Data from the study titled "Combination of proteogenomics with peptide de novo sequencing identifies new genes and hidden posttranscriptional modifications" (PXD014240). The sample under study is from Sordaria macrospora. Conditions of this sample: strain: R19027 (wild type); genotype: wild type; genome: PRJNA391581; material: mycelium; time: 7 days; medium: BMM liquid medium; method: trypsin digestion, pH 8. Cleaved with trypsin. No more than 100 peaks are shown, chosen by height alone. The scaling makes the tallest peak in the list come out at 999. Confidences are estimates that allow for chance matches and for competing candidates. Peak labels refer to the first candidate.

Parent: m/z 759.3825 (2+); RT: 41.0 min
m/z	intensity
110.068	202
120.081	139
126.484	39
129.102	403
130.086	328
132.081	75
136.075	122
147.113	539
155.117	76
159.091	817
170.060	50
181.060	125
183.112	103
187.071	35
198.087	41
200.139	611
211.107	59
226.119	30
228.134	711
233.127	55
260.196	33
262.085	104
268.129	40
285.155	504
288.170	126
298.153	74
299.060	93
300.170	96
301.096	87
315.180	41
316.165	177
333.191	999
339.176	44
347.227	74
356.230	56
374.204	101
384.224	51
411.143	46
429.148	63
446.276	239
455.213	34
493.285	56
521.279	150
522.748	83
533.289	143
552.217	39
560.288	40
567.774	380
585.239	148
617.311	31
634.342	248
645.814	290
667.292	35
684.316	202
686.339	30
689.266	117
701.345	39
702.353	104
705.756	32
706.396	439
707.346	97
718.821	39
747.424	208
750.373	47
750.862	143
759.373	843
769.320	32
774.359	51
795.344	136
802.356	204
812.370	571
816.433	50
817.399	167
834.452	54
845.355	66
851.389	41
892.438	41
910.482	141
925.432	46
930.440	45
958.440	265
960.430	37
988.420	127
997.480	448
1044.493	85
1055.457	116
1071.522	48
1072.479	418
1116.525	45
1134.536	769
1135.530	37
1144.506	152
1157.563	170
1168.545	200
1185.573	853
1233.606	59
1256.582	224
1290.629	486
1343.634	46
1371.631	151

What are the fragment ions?
y2 333.191 | b10 1185.573 | imm. W 159.091 | y8 1134.536 | b2 228.134 | a2 200.139 | b7 812.370 | y1 147.113 | b3 285.155 | y10 1290.629 | y7 997.480 | y5 706.396 | b9 1072.479 | y1-H2O 129.102 | y8^2+ 567.774 | y1-NH3 130.086 | y10^2+ 645.814 | y3 446.276 | b6 684.316 | imm. H 110.068 | b10-NH3 1168.545 | y2-NH3 316.165 | b11 1371.631 | b5 521.279 | precursor-NH3^2+ 750.862 | b7-NH3 795.344 | imm. Y 136.075 | b9-NH3 1055.457 | y11^2+ 702.353 | internal-PYL 374.204 | internal-LW 300.170 | internal-HM[Dioxidation] 301.096 | a9 1044.493 | b2-NH3 211.107 | y9 1233.606 | a4 356.230 | a5 493.285 | y6 834.452 | b4 384.224 | precursor-H2O^2+ 750.373 | y2-H2O 315.180 | internal-PYLW 560.288 | b3-NH3 268.129 | y8 M+1 1135.530 | b6-NH3 667.292 | b8^2+ 455.213 | y9^2+ 617.311 | internal-QP 226.119 | b11^2+ 686.339

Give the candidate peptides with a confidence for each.
NLGVHM[Dioxidation]QPYLWK
Confidence: 90%
Next best: none in contention

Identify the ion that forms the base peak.
Peak at m/z 333.191, assigned y2: the last 2 residues (WK), charge 1+.

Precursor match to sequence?
The m/z calculates to 759.3821, so the error is +0.5 ppm.

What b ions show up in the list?
b2, b3, b4, b5, b6, b7, b8, b9, b10 and b11.

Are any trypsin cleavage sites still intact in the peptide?
No missed cleavages.